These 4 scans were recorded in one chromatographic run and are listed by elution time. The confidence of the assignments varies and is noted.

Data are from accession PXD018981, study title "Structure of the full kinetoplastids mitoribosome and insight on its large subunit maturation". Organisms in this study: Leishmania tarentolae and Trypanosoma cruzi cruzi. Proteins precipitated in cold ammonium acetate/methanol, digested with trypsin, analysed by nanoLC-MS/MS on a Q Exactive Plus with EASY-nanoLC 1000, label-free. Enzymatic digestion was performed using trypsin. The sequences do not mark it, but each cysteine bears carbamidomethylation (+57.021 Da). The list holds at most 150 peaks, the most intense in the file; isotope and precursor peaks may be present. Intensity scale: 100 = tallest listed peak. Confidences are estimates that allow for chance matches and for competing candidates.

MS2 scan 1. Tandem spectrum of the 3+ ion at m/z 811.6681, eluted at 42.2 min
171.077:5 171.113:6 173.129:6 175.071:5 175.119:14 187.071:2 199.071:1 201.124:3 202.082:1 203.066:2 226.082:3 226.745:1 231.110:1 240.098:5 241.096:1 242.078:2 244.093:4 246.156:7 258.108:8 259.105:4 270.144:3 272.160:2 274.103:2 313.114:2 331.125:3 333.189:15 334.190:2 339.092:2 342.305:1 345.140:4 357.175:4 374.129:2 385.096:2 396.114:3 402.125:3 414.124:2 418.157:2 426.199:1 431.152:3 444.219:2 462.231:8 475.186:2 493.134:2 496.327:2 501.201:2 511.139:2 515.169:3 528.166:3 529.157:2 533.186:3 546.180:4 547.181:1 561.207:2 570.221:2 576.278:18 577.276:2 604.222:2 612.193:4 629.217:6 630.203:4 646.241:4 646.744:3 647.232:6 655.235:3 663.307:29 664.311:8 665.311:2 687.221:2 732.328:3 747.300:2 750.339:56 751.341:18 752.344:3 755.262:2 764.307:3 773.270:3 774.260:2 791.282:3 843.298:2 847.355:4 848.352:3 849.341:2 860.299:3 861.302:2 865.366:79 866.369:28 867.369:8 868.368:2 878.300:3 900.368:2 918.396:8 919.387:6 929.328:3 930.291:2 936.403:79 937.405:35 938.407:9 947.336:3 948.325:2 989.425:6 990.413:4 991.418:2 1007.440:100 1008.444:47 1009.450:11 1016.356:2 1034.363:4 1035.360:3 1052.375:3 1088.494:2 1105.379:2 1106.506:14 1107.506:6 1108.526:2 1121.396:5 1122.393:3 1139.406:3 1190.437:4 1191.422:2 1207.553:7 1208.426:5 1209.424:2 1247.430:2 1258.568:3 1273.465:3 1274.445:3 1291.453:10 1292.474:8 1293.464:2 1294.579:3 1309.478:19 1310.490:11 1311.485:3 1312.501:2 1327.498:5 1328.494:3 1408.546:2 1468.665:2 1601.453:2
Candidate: GSNN(+0.98)GDTGSSSSSSTVAADSSNESAR (very likely, 85%); alternatively GSN(+0.98)NGDTGSSSSSSTVAADSSNESAR (long shot, 10%)
Localization is not certain.
Error: +0.7 ppm
Source protein: Mitochondrial RNA binding complex 1 subunit (LtaPh_3327400, A0A640KWS6)
Annotation, assuming the first: 171.11 VA internal, 173.13 TV-CO internal, 175.07 SS internal, 175.12 y1, 187.07 AD internal, 201.12 TV internal, 202.08 SN internal, 203.07 DS internal, 226.08 NE-H2O internal, 231.11 a3, 241.10 b3-H2O, 242.08 b3-NH3, 244.09 NE internal, 246.16 y2, 258.11 AAD internal, 259.11 b3, 272.16 TVA internal, 274.10 GDT internal, 313.11 SNE-H2O internal, 331.13 SNE internal, 333.19 y3, 334.19 y3 M+1, 345.14 AADS internal, 357.18 VAAD internal, 374.13 b4, 402.13 NN(+0.98)GD internal, 414.12 b5-NH3, 418.16 SSNE internal, 431.15 b5, 444.22 y4-H2O, 462.23 y4, 528.17 b6-H2O, 529.16 b6-NH3, 546.18 b6, 547.18 b6 M+1, 576.28 y5, 577.28 y5 M+1, 629.22 b7-H2O, 630.20 b7-NH3, 647.23 b7, 663.31 y6, 664.31 y6 M+1, 665.31 y6 M+2, 687.22 b8-NH3, 732.33 y7-H2O, 750.34 y7, 751.34 y7 M+1, 752.34 y7 M+2, 773.27 b9-H2O, 774.26 b9-NH3, 791.28 b9, 847.36 y8-H2O, 848.35 y8-H2O M+1, 860.30 b10-H2O, 861.30 b10-H2O M+1, 865.37 y8, 866.37 y8 M+1, 867.37 y8 M+2, 868.37 y8 M+3, 918.40 y9-H2O, 919.39 y9-NH3, 936.40 y9, 937.41 y9 M+1, 938.41 y9 M+2, 947.34 b11-H2O, 948.33 b11-NH3, 989.43 y10-H2O, 990.41 y10-NH3, 991.42 y10-NH3 M+1, 1007.44 y10, 1008.44 y10 M+1, 1009.45 y10 M+2, 1034.36 b12-H2O, 1035.36 b12-H2O M+1, 1052.38 b12, 1088.49 y11-H2O, 1106.51 y11, 1107.51 y11 M+1, 1121.40 b13-H2O, 1122.39 b13-H2O M+1, 1139.41 b13, 1207.55 y12, 1208.43 b14-H2O, 1209.42 b14-H2O M+1, 1294.58 y13, 1309.48 b15-H2O, 1310.49 b15-H2O M+1, 1311.49 b15-H2O M+2, 1327.50 b15, 1328.49 b15 M+1, 1408.55 b16-H2O, 1468.67 y15

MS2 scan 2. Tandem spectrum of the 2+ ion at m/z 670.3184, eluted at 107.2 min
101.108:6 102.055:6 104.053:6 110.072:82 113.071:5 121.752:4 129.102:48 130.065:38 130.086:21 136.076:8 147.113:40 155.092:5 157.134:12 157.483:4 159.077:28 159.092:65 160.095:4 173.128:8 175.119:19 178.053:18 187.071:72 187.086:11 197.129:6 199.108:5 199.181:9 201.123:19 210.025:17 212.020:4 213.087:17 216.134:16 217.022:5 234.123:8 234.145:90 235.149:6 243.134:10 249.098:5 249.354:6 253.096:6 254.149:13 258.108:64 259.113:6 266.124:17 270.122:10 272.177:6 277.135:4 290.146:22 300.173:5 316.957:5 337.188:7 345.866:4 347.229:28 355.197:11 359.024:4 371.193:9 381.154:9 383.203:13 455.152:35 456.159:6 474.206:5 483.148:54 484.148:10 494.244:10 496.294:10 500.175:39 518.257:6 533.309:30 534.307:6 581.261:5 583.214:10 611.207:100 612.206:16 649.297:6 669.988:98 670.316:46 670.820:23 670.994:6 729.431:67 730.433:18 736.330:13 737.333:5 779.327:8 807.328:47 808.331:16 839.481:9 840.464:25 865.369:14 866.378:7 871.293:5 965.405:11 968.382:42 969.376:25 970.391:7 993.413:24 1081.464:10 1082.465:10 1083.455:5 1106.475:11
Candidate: CMAHQ(-17.03)PVWLSK (likely, 70%); alternatively something else (long shot, 30%)
Annotation: 101.11 Imm-K, 104.05 Imm-M, 110.07 Imm-H, 129.10 y1-H2O, 130.09 y1-NH3, 147.11 y1, 159.09 Imm-W, 160.10 Imm-W M+1, 173.13 LS-CO internal, 197.13 PV internal, 201.12 LS internal, 216.13 y2-H2O, 234.15 y2, 235.15 y2 M+1, 249.10 HQ(-17.03) internal, 272.18 WL-CO internal, 300.17 WL internal, 347.23 y3, 496.29 PVWL internal, 500.18 b4, 533.31 y4, 534.31 y4 M+1, 583.21 a5, 611.21 b5, 612.21 b5 M+1, 670.32 precursor²⁺, 670.82 precursor²⁺ M+1, 729.43 y6, 730.43 y6 M+1, 807.33 b7, 808.33 b7 M+1, 840.46 y7, 993.41 b8

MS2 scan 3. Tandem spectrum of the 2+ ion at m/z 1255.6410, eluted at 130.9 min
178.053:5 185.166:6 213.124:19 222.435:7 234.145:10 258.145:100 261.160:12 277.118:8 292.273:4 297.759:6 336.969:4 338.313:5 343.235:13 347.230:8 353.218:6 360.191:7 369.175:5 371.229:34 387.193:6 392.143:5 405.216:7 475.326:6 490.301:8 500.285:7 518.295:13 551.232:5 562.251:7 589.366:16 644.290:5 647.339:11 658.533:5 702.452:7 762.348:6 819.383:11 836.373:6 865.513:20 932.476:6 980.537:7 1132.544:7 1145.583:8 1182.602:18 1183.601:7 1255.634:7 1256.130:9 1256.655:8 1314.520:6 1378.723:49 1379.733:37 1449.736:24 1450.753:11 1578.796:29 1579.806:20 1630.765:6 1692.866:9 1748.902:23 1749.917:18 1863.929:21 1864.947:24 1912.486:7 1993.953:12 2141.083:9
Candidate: SAVIFEN(+0.98)GIEAPVSDDYLNKLSK (near certain, 99%)
Error: +3.4 ppm
Source protein: AMP-dependent synthetase/ligase domain-containing protein (LtaPh_3006500, A0A640KM09)
Annotation: 234.15 y2, 258.15 b3, 261.16 IF internal, 277.12 FE internal, 343.24 a4, 347.23 y3, 353.22 b4-H2O, 371.23 b4, 392.14 FEN(+0.98) internal, 475.33 y4, 490.30 a5, 500.29 b5-H2O, 518.30 b5, 589.37 y5, 647.34 b6, 702.45 y6, 819.38 b8, 865.51 y7, 932.48 b9, 980.54 y8, 1132.54 b11, 1182.60 y10, 1183.60 y10 M+1, 1255.63 precursor²⁺, 1256.13 precursor²⁺ M+1, 1378.72 y12, 1379.73 y12 M+1, 1578.80 y14, 1579.81 y14 M+1, 1748.90 y16, 1749.92 y16 M+1, 1863.93 y17, 1864.95 y17 M+1

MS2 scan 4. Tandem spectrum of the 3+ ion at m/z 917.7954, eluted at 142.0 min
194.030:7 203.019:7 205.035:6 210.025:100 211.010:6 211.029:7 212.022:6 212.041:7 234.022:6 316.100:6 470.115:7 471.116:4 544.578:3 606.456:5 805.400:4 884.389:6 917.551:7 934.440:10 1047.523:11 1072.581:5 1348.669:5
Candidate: LLPPEMGPFQYESTLIESIETAER as its M+1 isotope (toss-up, 60%); alternatively something else (toss-up, 40%)
Annotation: 805.40 y7, 934.44 y8, 1047.52 y9, 1348.67 y12